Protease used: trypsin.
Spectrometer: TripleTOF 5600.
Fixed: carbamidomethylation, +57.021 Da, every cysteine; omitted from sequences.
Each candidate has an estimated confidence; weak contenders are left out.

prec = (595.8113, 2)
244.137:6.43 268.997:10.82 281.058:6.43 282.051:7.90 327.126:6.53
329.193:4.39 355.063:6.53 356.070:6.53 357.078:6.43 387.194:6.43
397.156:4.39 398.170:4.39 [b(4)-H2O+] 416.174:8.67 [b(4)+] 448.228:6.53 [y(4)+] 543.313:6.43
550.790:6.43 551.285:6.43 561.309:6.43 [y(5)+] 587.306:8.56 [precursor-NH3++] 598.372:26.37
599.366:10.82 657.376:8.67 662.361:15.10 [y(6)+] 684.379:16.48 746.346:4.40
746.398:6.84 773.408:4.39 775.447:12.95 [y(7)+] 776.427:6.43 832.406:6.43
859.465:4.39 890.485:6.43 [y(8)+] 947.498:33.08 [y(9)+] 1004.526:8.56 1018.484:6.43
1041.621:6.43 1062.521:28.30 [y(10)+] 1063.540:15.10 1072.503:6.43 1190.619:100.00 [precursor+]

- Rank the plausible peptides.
  KDGDLTLAMAR [confident, 99%]

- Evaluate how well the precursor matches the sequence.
  By calculation the m/z is 595.8135, which means an error of -3.7 ppm.

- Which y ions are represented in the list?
  y4, y5, y6, y7, y8, y9 and y10.

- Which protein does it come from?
  Lamin B2 (lmnb2, A0A8C7PJQ5), residues 118 to 128.